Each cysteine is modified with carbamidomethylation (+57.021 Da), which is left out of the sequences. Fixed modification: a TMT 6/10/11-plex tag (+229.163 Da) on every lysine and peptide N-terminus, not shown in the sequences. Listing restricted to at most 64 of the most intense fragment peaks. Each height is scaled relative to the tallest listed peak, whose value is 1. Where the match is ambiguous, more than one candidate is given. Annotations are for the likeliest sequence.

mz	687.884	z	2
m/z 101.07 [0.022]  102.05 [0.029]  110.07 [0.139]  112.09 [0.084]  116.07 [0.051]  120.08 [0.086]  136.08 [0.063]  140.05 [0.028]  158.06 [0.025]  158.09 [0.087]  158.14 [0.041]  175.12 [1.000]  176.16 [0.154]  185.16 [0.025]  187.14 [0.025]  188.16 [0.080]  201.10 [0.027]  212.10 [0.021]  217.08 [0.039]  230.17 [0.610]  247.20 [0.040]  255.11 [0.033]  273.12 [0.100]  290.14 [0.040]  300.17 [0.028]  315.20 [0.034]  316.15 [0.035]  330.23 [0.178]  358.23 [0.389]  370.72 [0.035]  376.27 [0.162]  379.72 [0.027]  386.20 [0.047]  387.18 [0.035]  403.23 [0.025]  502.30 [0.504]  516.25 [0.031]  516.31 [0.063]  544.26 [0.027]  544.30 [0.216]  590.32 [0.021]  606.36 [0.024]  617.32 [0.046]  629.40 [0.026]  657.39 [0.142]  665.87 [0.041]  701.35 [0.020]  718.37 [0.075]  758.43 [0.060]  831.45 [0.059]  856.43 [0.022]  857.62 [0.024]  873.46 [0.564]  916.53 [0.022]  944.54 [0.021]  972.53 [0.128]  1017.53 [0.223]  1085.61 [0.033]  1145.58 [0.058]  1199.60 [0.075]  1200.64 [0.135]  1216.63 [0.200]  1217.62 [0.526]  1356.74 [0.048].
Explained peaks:
175.12 y1+ +R
290.14 y2+ +D
403.23 y3+ +L
502.30 y4+ +V
617.32 y5+ +D
718.37 y6+ +T
831.45 y7+ +I
1017.53 y8+ +W
358.23 b1+ +Q
544.30 b2+ +W
657.39 b3+ +I
758.43 b4+ +T
873.46 b5+ +D
972.53 b6+ +V
1085.61 b7+ +L
1200.64 b8+ +D
158.09 y1-NH3+
273.12 y2-NH3+
386.20 y3-NH3+
701.35 y6-NH3+
856.43 b5-NH3+
330.23 a1+
516.31 a2+
629.40 a3+
944.54 a6+
217.08 internal TD
300.17 internal WI
316.15 internal TDV
516.25 internal WITD
101.07 Q immonium
112.09 R-NH3 immonium
230.17 cleaved tag
Call: QWITDVLDR [near certain, 99%]
Molecular formula: C59[13C]4H100N15[15N]O18 | Explained intensity: 69% | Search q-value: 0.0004 | Neutral mass: 1373.753 Da | Order taken from the database: none

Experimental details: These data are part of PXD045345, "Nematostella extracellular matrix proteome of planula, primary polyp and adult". The specimen is from Nematostella vectensis. Recorded for this sample: material: decellularized mesoglea (extracellular matrix). The peptides result from digestion with trypsin. The data come from Q Exactive.